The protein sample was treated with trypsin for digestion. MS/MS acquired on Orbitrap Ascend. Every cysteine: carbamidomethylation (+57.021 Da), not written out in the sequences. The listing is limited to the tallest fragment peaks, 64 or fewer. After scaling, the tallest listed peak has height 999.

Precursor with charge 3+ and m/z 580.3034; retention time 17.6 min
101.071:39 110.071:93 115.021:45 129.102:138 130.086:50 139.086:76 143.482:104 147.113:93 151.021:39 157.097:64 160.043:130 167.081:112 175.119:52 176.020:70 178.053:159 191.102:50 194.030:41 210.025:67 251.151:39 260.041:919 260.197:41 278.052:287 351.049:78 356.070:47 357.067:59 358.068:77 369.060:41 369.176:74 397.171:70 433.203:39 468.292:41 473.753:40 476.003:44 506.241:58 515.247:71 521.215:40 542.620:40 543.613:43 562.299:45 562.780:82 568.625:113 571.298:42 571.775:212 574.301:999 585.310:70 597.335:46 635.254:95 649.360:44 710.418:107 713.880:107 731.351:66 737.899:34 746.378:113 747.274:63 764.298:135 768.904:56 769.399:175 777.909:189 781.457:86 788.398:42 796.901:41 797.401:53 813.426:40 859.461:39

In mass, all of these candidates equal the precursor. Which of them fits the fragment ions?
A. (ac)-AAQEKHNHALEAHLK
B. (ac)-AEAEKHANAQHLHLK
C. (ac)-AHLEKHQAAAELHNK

Answer: A, (ac)-AAQEKHNHALEAHLK.

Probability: 85%
Identified fragments: 101.071 Q immonium, 110.071 H immonium, 129.102 y1-H2O, 130.086 y1-NH3, 147.113 y1, 157.097 a2, 167.081 b2-H2O, 251.151 int(HL), 260.197 y2, 468.292 y4, 506.241 b9-H2O++, 515.247 b9++, 542.620 y14+++, 562.780 b10-H2O++, 574.301 parent-H2O+++, 585.310 y10++, 597.335 y5, 649.360 y11++, 710.418 y6, 713.880 y12++, 731.351 b13-H2O++, 768.904 y13-H2O++, 769.399 y13-NH3++, 777.909 y13++, 781.457 y7, 796.901 b14++, 797.401 b14++ iso1, 813.426 y14++